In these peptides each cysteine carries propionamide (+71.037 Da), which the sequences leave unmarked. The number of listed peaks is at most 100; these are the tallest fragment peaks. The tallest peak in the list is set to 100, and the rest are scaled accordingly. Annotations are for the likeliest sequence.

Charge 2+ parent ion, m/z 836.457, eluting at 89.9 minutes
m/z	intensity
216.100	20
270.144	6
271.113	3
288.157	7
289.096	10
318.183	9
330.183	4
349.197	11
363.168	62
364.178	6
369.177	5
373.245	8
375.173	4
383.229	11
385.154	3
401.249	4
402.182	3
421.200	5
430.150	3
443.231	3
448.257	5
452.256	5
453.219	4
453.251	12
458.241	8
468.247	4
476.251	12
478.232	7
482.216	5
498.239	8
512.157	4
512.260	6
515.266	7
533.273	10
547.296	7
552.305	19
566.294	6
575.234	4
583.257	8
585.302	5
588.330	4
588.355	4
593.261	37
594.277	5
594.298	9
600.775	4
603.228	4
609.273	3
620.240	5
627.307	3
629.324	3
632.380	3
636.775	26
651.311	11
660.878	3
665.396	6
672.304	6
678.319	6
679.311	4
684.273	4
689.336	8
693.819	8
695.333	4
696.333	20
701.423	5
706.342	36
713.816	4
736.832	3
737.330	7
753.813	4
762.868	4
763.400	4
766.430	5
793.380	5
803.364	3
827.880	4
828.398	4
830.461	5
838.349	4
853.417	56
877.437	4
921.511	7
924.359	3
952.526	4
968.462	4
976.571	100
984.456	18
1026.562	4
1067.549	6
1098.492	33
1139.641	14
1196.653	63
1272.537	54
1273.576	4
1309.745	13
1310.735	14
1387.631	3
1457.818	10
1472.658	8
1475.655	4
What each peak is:
552.31: y4
665.40: y5
766.43: y6
976.57: y8
1139.64: y9
1196.65: y10
1309.75: y11
216.10: b2
363.17: b3
476.25: b4
533.27: b5
696.33: b6
793.38: b7
458.24: b4-H2O
515.27: b5-H2O
678.32: b6-H2O
679.31: b6-NH3
448.26: a4
318.18: internal-FIG
701.42: internal-PITLYL
Potential peptides:
1. SQFIGYPITLYLEK (50%)
2. SQFLGYPITLYLEK (50%)

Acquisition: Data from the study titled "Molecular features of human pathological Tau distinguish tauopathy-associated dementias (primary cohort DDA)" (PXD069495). Derived from Homo sapiens. Protease for the digest: trypsin. Tandem mass spectra were obtained on timsTOF Pro.